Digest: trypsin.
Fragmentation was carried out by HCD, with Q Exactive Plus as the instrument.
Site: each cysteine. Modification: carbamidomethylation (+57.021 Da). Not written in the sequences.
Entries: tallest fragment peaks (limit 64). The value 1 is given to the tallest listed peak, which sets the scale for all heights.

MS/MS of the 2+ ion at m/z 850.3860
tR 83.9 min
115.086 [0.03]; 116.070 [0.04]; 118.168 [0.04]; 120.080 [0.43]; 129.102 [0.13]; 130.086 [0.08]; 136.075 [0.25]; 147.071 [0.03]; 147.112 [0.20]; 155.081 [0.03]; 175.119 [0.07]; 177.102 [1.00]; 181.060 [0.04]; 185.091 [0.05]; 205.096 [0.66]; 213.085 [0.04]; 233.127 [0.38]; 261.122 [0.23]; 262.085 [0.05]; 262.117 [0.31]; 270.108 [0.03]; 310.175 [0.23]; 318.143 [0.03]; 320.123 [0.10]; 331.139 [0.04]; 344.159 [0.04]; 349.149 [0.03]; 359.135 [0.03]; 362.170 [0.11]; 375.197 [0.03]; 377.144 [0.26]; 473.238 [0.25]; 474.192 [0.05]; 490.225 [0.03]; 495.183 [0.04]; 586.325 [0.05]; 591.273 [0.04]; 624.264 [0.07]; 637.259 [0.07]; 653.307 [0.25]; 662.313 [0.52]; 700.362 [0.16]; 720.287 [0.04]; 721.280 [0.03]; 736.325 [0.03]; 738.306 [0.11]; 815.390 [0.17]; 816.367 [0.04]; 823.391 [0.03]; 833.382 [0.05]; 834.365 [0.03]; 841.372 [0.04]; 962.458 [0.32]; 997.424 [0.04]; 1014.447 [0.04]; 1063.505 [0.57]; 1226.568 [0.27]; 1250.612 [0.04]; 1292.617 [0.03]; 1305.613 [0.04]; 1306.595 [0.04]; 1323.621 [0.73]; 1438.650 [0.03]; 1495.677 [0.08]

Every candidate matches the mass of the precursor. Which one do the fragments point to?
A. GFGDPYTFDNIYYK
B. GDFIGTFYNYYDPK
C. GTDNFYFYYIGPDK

A
The matched b and y ions number 19 for A, 4 for B and 2 for C.

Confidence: very high
Peak labels: 120.080 F immonium; 129.102 y1-H2O; 130.086 y1-NH3; 136.075 Y immonium; 147.112 y1; 177.102 a2; 185.091 int(DP-CO); 205.096 b2; 213.085 int(DP); 233.127 int(PY-CO); 261.122 int(PY); 262.117 b3; 270.108 int(GDP); 310.175 y2; 320.123 int(FGD); 344.159 int(PYT-H2O); 349.149 a4; 359.135 b4-H2O; 362.170 int(PYT); 377.144 b4; 473.238 y3; 474.192 b5; 490.225 int(FDNI); 586.325 y4; 624.264 int(PYTFD); 637.259 b6; 653.307 y10-H2O++; 662.313 y10++; 700.362 y5; 738.306 b7; 815.390 y6; 841.372 prec-H2O++; 962.458 y7; 1063.505 y8; 1226.568 y9; 1305.613 y10-H2O; 1306.595 y10-NH3; 1323.621 y10; 1438.650 y11; 1495.677 y12